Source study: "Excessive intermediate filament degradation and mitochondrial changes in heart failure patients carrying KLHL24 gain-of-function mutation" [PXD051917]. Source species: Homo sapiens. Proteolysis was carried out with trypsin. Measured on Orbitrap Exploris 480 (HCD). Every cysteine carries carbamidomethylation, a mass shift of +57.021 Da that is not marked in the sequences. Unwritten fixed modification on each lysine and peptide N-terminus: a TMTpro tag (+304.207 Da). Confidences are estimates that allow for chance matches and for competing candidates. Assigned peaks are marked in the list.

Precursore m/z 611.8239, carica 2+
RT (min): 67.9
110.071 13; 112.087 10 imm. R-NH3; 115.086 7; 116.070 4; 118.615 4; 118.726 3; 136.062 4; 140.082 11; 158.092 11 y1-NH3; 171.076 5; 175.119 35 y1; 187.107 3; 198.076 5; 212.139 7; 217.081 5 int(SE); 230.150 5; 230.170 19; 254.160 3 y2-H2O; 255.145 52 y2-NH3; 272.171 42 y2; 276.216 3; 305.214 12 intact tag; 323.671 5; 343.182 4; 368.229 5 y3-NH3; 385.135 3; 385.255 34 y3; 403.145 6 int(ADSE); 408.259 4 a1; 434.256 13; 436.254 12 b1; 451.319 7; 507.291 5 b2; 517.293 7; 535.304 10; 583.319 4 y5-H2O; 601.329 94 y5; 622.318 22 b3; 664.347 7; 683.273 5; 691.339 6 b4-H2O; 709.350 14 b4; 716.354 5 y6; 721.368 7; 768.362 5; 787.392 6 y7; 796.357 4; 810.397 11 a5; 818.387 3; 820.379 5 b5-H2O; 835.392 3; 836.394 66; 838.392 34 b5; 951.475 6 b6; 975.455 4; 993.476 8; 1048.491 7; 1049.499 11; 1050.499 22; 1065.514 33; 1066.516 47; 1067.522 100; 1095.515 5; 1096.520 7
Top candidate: MADSEIPR [secure, 99%]
Monoisotopic mass: 1221.6348 Da | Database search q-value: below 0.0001 | Source protein: Symplekin (SYMPK, Q92797) | Location: 198-205 | Organism: Homo sapiens | Precursor neutral mass: 1221.633 Da